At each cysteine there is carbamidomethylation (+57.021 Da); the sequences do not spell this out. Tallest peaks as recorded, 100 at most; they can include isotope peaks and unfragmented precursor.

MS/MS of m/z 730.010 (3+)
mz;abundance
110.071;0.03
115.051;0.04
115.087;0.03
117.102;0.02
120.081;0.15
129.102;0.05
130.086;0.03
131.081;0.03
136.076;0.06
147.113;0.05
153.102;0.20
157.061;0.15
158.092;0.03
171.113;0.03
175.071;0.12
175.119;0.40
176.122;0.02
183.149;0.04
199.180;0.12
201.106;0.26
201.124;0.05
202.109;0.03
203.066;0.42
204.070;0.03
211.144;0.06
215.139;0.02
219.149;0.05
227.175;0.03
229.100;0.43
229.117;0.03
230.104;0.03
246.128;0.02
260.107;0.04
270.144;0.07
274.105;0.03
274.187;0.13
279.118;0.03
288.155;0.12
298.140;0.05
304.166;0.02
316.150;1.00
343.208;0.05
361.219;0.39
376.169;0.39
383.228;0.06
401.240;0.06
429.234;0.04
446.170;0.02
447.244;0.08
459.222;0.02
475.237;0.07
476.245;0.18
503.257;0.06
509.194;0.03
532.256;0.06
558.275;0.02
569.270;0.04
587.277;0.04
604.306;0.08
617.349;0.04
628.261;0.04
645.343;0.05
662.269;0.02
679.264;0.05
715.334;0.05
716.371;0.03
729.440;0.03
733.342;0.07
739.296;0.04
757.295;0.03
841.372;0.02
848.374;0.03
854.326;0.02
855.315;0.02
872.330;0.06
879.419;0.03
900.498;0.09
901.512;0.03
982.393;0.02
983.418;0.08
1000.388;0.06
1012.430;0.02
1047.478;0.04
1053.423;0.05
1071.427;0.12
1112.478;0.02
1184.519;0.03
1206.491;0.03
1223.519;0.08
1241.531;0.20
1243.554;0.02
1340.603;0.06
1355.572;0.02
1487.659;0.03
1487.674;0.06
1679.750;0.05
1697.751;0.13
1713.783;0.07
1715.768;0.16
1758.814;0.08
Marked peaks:
Imm-F	120.081
y1-17	158.092
a2	175.071
y1	175.119
y1+i	176.122
IP-28 internal	183.149
LI-28 internal	199.180
PM-28 internal	201.106
VT internal	201.124
PM-28 internal+i	202.109
b2	203.066
b2+i	204.070
IP internal	211.144
TL internal	215.139
LI internal	227.175
PM internal	229.100
DL internal	229.117
PM internal+i	230.104
y2	274.187
MF internal	279.118
a3	288.155
b3-18	298.140
b3	316.150
y3-18	343.208
y3	361.219
PMF internal	376.169
a4	401.240
b4	429.234
y4-17	459.222
PMFV internal	475.237
y4	476.245
y5-17	587.277
y5	604.306
y6-18	739.296
y7-18	854.326
y7	872.330
y8	1000.388
y9-18	1053.423
y9	1071.427
y10	1184.519
Proposed sequence: SDLIPMFVTLAQDEQDSVR and an aluminium ion in place of three protons (+23.958 Da), position not fixed by the fragments (confidence 0.90)
Observed mass: 2187.008 Da

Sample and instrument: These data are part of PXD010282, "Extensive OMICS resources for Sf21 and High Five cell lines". Species listed for the study: Spodoptera frugiperda and Trichoplusia ni. Proteolytic enzyme: trypsin. Peaks come from MaxQuant's processed lists, in which most multiply charged fragments are given as 1+.